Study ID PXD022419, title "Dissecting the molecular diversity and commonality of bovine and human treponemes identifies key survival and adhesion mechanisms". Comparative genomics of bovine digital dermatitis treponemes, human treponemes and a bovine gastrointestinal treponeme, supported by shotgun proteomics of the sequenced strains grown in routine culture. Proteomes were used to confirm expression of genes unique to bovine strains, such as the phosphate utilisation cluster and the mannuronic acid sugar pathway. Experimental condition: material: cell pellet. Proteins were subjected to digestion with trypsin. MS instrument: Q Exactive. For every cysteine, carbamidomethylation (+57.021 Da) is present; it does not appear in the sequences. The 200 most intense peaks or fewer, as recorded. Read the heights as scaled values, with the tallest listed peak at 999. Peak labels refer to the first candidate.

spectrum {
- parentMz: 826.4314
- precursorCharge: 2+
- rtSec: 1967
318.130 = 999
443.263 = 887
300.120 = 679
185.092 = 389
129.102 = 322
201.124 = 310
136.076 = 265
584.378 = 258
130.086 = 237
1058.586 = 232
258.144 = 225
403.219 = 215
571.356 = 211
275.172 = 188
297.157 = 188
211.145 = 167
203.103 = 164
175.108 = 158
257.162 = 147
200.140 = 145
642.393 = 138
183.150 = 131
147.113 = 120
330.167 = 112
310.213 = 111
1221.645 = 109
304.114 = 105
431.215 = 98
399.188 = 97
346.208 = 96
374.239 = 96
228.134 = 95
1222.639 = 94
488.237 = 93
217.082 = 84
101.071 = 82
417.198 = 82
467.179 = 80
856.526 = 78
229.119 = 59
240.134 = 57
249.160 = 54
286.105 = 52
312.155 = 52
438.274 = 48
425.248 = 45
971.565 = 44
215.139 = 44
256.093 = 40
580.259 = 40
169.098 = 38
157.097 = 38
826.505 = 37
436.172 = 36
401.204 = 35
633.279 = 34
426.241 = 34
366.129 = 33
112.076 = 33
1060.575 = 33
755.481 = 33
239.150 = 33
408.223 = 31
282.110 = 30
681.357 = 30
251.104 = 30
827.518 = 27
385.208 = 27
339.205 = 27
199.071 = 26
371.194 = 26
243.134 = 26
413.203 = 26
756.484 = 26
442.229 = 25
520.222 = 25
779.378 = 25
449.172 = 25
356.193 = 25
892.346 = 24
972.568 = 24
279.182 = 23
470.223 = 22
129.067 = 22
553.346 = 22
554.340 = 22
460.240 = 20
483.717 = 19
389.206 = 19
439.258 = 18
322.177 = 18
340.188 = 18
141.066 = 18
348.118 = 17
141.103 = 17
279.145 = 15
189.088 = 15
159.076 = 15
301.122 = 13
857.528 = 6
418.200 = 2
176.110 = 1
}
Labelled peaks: y1 147.113 | y2 275.172 | y3 346.208 | y4 443.263 | y5 571.356 | y6 642.393 | y7 755.481 | y8 856.526 | y9 971.565 | y10 1058.586 | y11 1221.645 | b2 203.103 | b3 318.130 | b4 431.215 | y1-H2O 129.102 | y1-NH3 130.086 | y2-H2O 257.162 | y2-NH3 258.144 | y4-H2O 425.248 | y4-NH3 426.241 | b2-H2O 185.092 | b3-H2O 300.120 | b4-H2O 413.203 | a2 175.108 | a4 403.219 | internal PA-CO 141.103 | internal PA 169.098 | internal TD-CO 189.088 | internal TD-H2O 199.071 | internal AK 200.140 | internal DI-CO 201.124 | internal TL 215.139 | internal TD 217.082 | internal DI 229.119 | internal YS 251.104 | internal SDT-H2O 286.105 | internal PAQ 297.157 | internal SDT 304.114 | internal TDI-H2O 312.155 | internal TDI 330.167 | internal YSD-H2O 348.118 | internal YSD 366.129 | internal DTLA 401.204 | internal SDTL 417.198 | internal YSDT 467.179 | immonium Q 101.071 | immonium Y 136.076 | a2 isotope 176.110 | b3-H2O isotope 301.122 | internal SDTL isotope 418.200 | y7 isotope 756.484 | y8 isotope 857.528 | y9 isotope 972.568 | y11 isotope 1222.639
Candidates:
* TTDIYSDTLAKPAQK, 99%
Modified residues: none | Elemental formula: C72H118N18O26 | Theoretical neutral mass: 1650.8465 Da | Precursor mass error: +1.1 ppm | Explained intensity: 78% | Backbone bonds with an ion: 13 of 14 | Source protein: Probable endolytic peptidoglycan transglycosylase RlpA (rlpA, A0AA87NSI9) | Protein positions: 130-144 | Termini: one end was not made by the enzyme | Order taken from the database: none